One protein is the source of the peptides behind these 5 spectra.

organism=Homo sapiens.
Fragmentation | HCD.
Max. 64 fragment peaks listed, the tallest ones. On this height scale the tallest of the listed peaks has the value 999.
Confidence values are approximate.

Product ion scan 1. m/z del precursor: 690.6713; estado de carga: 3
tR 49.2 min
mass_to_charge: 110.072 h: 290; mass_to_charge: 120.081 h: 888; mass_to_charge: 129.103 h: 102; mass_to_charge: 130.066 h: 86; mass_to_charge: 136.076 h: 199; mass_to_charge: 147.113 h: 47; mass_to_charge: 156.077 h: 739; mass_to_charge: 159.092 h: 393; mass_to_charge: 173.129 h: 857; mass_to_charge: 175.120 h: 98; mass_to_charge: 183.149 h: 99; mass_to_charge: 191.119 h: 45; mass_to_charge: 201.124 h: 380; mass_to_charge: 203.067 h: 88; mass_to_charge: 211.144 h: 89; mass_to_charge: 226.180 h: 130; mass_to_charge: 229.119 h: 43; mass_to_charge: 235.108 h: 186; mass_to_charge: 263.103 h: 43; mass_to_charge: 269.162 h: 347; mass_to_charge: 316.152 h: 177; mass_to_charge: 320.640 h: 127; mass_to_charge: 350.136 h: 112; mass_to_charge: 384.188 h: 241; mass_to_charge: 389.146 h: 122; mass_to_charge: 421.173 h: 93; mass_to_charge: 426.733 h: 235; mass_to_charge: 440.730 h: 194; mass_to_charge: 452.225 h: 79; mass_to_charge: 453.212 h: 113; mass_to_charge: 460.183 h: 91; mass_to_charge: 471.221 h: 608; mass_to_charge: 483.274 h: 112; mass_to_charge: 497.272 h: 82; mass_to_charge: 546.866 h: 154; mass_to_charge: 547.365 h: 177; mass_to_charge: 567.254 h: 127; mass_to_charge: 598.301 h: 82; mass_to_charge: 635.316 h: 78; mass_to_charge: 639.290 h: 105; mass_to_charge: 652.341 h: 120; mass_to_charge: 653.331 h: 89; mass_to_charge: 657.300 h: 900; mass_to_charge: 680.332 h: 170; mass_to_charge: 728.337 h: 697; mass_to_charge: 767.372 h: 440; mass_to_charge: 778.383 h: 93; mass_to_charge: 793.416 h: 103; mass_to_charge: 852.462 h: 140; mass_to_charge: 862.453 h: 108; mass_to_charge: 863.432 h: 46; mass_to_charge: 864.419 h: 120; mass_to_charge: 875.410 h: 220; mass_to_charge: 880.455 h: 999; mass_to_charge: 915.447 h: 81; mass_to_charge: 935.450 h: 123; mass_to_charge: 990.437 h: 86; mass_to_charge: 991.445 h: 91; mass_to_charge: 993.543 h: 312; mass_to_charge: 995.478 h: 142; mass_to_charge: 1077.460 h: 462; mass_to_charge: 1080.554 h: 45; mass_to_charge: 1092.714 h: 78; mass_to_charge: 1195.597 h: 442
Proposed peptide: SLDLSHNLISDFAWSDLH - 99%
Explained peaks: 110.072 H immonium, 120.081 F immonium, 156.077 y1, 159.092 W immonium, 173.129 a2, 201.124 b2, 203.067 internal SD, 229.119 internal LD, 235.108 internal DF-28, 263.103 internal DF, 269.162 y2, 316.152 b3, 350.136 internal SDF, 384.188 y3, 389.146 internal WSD, 421.173 internal SDFA, 440.730 b8(2+), 452.225 internal LSHN, 453.212 y4-18, 460.183 internal AWSD, 471.221 y4, 497.272 b9(2+), 598.301 b11(2+), 635.316 b6-18, 639.290 y5-18, 653.331 b6, 657.300 y5, 728.337 y6, 767.372 b7, 852.462 a8, 862.453 b8-18, 863.432 b8-17, 875.410 y7, 880.455 b8, 935.450 y16(2+), 990.437 y8, 991.445 y8 isotope, 993.543 b9, 1077.460 y9, 1195.597 b11

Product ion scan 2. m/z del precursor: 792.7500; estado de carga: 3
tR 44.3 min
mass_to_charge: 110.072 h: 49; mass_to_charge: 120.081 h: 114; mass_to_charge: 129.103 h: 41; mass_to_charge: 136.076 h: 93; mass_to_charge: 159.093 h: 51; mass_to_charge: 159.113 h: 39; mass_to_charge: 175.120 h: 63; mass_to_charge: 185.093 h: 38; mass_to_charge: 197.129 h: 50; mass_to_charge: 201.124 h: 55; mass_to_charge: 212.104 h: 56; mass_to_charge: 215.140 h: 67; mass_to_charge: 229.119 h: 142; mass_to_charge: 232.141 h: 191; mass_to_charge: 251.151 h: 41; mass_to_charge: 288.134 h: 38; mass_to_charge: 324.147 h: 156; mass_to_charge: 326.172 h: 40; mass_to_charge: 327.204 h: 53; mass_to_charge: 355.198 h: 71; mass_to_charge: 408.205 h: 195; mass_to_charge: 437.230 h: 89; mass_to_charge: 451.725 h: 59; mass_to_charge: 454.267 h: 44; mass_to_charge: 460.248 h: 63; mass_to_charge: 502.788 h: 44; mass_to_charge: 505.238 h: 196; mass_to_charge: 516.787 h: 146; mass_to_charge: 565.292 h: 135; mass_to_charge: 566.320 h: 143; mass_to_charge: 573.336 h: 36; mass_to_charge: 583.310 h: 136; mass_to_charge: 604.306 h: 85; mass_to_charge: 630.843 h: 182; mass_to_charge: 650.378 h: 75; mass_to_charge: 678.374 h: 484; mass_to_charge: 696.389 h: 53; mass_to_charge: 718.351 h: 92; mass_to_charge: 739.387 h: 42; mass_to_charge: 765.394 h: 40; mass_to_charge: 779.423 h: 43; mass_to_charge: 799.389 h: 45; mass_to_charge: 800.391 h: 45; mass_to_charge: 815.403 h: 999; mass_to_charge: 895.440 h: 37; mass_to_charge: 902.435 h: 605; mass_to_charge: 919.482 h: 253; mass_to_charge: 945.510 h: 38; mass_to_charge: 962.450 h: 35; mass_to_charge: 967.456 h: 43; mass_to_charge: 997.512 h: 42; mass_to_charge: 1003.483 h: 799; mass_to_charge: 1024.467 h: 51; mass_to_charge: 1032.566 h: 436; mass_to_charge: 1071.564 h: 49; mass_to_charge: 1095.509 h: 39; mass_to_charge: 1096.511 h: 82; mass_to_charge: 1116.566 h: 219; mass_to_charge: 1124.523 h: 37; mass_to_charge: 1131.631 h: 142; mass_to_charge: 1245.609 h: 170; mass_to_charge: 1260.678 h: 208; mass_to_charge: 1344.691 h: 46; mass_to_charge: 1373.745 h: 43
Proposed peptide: WHIQIPSGIVEITSPNVGTDGR - 99%
Explained peaks: 110.072 H immonium, 159.093 W immonium, 175.120 y1, 185.093 internal PS, 197.129 internal IT-18, 201.124 internal VE-28, 212.104 internal PN, 215.140 internal IT, 229.119 internal VE, 232.141 y2, 251.151 internal HI, 324.147 b2, 355.198 internal IPSG, 408.205 y8(2+), 437.230 b3, 451.725 y9(2+), 454.267 internal PSGIV, 460.248 b8(2+), 505.238 y5, 516.787 b9(2+), 565.292 b4, 566.320 b10(2+), 583.310 internal PSGIVE, 604.306 y6, 630.843 b11(2+), 650.378 a5, 678.374 b5, 718.351 y7, 815.403 y8, 902.435 y9, 919.482 b8, 1003.483 y10, 1032.566 b9, 1116.566 y11, 1131.631 b10, 1245.609 y12, 1260.678 b11, 1344.691 y13

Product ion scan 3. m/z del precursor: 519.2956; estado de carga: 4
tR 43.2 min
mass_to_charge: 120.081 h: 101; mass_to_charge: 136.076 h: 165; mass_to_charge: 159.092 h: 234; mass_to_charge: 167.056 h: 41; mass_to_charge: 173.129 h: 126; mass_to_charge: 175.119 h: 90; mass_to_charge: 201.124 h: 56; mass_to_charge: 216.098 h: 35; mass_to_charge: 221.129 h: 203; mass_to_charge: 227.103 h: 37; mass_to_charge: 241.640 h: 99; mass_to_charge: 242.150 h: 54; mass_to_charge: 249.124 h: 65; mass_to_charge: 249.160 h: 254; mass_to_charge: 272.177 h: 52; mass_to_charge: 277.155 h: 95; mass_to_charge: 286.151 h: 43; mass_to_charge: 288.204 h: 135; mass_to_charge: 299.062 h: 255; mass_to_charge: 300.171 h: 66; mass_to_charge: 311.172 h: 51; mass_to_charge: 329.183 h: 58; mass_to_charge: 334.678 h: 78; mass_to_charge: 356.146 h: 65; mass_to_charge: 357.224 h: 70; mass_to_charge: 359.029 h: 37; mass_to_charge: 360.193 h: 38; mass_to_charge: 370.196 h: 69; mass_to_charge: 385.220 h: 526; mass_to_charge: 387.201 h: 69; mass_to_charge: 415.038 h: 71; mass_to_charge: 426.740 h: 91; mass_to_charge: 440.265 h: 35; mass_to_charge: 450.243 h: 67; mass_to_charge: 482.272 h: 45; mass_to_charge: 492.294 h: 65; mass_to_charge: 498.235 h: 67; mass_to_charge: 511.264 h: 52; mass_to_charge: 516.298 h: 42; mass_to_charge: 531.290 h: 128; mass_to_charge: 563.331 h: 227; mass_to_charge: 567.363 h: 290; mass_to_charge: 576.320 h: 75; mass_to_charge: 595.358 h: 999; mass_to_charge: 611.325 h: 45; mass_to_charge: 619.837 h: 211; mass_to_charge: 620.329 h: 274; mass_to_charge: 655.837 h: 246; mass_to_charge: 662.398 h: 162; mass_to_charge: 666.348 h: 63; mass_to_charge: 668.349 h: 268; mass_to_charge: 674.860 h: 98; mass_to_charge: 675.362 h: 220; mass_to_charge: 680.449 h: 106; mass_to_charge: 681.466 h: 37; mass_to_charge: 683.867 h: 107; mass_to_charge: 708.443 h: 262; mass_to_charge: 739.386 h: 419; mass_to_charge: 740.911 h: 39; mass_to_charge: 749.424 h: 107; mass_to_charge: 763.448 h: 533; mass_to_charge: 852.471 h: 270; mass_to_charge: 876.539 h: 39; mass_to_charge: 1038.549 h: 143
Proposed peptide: REVPLLQSLWLAHNEIR - 99%
Explained peaks: 159.092 W immonium, 173.129 internal SL-28, 175.119 y1, 201.124 internal SL, 216.098 internal QS, 241.640 b4(2+), 242.150 internal LQ, 272.177 internal LW-28, 286.151 b2, 288.204 y2, 300.171 internal LW, 311.172 internal LQS-18, 329.183 internal LQS, 334.678 y5(2+), 357.224 a3, 370.196 y6(2+), 385.220 b3, 387.201 internal SLW, 426.740 y7(2+), 482.272 b4, 511.264 y8-17(2+), 531.290 y4, 567.363 a5, 576.320 y9(2+), 595.358 b5, 611.325 y10-17(2+), 619.837 y10(2+), 668.349 y5, 674.860 y11-18(2+), 680.449 a6, 683.867 y11(2+), 708.443 b6, 739.386 y6, 852.471 y7, 1038.549 y8

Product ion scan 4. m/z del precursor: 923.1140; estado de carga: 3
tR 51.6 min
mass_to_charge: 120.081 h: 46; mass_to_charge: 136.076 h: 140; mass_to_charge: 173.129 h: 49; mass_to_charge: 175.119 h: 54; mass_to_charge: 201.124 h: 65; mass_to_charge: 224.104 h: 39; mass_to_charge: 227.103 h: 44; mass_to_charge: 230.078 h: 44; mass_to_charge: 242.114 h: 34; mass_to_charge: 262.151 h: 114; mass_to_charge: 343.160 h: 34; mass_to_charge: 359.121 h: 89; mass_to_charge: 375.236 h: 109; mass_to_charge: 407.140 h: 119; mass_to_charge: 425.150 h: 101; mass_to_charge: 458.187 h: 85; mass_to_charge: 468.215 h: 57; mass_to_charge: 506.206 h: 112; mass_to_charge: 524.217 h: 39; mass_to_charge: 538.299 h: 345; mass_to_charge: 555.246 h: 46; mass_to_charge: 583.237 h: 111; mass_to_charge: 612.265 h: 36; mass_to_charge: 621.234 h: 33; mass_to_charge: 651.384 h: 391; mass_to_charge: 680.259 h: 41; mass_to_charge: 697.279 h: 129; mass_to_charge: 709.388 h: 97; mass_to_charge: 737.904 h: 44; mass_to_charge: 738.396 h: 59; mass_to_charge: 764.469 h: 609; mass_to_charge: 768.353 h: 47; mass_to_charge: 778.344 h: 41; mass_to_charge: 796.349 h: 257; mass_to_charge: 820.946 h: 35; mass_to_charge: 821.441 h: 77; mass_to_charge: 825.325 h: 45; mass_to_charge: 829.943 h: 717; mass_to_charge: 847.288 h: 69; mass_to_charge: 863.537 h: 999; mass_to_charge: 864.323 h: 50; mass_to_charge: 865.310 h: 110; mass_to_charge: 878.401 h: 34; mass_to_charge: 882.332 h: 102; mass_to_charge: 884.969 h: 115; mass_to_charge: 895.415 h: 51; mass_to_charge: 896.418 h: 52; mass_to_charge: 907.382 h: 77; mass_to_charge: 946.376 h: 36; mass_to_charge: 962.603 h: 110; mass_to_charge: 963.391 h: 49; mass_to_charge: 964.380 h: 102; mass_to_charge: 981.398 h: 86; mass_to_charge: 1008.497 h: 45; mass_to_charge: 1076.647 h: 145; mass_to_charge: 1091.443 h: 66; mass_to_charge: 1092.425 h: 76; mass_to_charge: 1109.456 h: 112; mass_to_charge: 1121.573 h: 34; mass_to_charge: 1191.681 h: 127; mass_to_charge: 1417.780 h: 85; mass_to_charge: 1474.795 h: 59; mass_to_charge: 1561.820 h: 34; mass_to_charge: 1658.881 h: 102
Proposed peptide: C(+57.02)YTVDNEVQPSGPEDNVVIIYLSR - 99%
Explained peaks: 136.076 Y immonium, 173.129 internal TV-28, 175.119 y1, 201.124 internal TV, 224.104 internal PSG-18, 227.103 internal PE, 230.078 internal DN, 242.114 internal PSG, 262.151 y2, 343.160 internal NEV, 359.121 internal DNE, 375.236 y3, 407.140 b3-18, 425.150 b3, 458.187 internal VDNE, 506.206 b4-18, 524.217 b4, 538.299 y4, 555.246 internal PEDNV, 583.237 internal PSGPED, 621.234 b5-18, 651.384 y5, 709.388 y12(2+), 737.904 y13(2+), 764.469 y6, 829.943 y15(2+), 863.537 y7, 864.323 b7-18, 865.310 b7-17, 882.332 b7, 884.969 y16-18(2+), 962.603 y8, 963.391 b8-18, 964.380 b8-17, 981.398 b8, 1076.647 y9, 1091.443 b9-18, 1092.425 b9-17, 1109.456 b9, 1191.681 y10, 1417.780 y12, 1474.795 y13, 1561.820 y14, 1658.881 y15

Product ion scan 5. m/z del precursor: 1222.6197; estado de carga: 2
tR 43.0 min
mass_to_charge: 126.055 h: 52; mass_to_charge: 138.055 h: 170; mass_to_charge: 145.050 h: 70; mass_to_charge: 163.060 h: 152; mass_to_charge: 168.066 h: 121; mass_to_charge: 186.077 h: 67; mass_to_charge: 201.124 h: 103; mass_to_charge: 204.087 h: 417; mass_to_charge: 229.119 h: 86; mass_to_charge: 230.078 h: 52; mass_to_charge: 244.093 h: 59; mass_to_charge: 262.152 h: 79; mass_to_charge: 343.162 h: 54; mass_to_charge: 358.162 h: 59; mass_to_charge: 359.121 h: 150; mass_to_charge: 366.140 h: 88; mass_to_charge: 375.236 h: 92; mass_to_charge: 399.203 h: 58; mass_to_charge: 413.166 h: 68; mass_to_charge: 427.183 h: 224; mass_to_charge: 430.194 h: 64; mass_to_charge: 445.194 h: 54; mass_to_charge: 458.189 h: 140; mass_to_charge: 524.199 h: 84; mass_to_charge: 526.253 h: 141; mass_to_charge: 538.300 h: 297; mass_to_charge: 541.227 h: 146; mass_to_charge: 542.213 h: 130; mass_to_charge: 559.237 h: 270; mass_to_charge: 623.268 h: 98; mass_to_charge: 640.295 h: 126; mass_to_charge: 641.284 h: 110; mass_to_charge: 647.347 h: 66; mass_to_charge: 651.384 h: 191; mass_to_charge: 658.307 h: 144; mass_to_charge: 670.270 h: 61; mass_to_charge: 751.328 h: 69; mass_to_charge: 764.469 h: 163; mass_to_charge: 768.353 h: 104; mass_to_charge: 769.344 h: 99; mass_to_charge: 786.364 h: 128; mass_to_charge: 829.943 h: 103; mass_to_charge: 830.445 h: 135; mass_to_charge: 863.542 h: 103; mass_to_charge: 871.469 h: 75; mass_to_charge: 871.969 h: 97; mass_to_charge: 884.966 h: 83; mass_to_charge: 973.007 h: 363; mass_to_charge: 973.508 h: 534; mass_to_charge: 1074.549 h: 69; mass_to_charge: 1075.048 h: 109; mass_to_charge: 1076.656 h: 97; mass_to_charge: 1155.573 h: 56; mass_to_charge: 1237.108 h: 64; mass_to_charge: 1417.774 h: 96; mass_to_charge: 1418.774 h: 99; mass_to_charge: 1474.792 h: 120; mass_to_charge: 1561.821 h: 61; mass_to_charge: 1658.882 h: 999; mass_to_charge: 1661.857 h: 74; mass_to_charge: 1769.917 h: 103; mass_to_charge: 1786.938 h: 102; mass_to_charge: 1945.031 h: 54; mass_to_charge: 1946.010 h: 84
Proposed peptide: TVDNEVQPSGPEDNVVIIYLSR - 99%
Explained peaks: 201.124 b2, 229.119 internal EV, 230.078 internal DN, 244.093 internal NE, 262.152 y2, 343.162 internal NEV, 359.121 internal DNE, 375.236 y3, 413.166 b4-17, 430.194 b4, 458.189 internal VDNE, 538.300 y4, 541.227 b5-18, 542.213 b5-17, 559.237 b5, 640.295 b6-18, 641.284 b6-17, 651.384 y5, 658.307 b6, 764.469 y6, 768.353 b7-18, 769.344 b7-17, 786.364 b7, 829.943 y15(2+), 830.445 y15(2+) isotope, 863.542 y7, 884.966 y16-18(2+), 1076.656 y9, 1417.774 y12, 1418.774 y12 isotope, 1474.792 y13, 1561.821 y14, 1658.882 y15, 1769.917 y16-17, 1786.938 y16

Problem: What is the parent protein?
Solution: Immunoglobulin superfamily containing leucine-rich repeat protein (ISLR, O14498).

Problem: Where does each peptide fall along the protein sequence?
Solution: REVPLLQSLWLAHNEIR (71-87), SLDLSHNLISDFAWSDLH (102-119), WHIQIPSGIVEITSPNVGTDGR (269-290), CYTVDNEVQPSGPEDNVVIIYLSR (369-392), TVDNEVQPSGPEDNVVIIYLSR (371-392).

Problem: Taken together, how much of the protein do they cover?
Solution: 81 out of 428 residues (19%).